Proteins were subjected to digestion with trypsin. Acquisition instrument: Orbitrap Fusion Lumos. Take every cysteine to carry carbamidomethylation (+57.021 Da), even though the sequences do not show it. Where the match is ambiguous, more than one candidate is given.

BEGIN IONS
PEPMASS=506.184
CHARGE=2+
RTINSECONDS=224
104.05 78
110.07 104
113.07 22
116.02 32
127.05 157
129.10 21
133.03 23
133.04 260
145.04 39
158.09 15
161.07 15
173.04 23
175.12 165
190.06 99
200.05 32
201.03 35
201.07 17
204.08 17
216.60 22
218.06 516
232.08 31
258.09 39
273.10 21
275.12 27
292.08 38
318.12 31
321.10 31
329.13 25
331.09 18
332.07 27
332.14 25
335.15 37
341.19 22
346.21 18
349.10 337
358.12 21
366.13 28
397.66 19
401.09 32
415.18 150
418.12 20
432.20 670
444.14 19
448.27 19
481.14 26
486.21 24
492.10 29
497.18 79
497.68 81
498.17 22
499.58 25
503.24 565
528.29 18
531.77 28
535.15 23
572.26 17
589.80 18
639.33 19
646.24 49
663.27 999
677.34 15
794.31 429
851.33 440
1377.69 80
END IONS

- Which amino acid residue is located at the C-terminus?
  Arginine, written R.

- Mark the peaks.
  175.12 is y1 +R; 335.15 is y2 +C; 432.20 is y3 +P; 503.24 is y4 +A; 663.27 is y5 +C; 332.14 is y5(2+); 794.31 is y6 +M; 397.66 is y6(2+); 851.33 is y7 +G; 218.06 is b2 +CG; 349.10 is b3 +M; 158.09 is y1-NH3; 318.12 is y2-NH3; 415.18 is y3-NH3; 486.21 is y4-NH3; 646.24 is y5-NH3; 200.05 is b2-H2O; 331.09 is b3-H2O; 133.04 is a1; 190.06 is a2; 321.10 is a3; 497.18 is parent-H2O(2+); 497.68 is parent-NH3(2+); 204.08 is internal-CA-CO; 232.08 is internal-CA; 258.09 is internal-PC; 292.08 is internal-MC; 329.13 is internal-CAP; 104.05 is imm(M)

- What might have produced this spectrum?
  CGMCAPCR
Probability: 99%

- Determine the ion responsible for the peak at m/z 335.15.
  The peak at m/z 335.15 is assigned to y2, which represents the last 2 residues (CR), charge 1+.

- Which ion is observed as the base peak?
  The peak at m/z 663.27 is assigned to y5, which represents the last 5 residues (CAPCR), charge 1+.